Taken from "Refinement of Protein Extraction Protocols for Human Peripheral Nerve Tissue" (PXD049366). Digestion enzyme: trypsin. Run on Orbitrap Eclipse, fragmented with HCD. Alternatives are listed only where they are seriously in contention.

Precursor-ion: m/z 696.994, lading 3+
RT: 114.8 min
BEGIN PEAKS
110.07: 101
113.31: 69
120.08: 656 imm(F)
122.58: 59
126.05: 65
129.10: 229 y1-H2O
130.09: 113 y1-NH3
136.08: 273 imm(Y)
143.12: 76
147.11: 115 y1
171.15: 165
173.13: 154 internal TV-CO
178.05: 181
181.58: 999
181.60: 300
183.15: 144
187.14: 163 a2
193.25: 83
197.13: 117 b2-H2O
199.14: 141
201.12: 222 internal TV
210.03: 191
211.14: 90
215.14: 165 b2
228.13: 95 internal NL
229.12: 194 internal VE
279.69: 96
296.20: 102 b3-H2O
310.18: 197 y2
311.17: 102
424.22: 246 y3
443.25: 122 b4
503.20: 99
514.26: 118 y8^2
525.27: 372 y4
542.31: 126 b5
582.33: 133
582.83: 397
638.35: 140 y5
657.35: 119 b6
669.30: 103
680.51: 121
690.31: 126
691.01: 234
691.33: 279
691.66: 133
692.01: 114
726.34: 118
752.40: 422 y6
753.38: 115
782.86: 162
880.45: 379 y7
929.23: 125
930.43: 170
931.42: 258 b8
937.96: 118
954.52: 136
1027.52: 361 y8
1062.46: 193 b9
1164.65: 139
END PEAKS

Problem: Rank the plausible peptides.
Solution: LTVEVDC(cam)NMFQNLTNYK (near certain, 99%)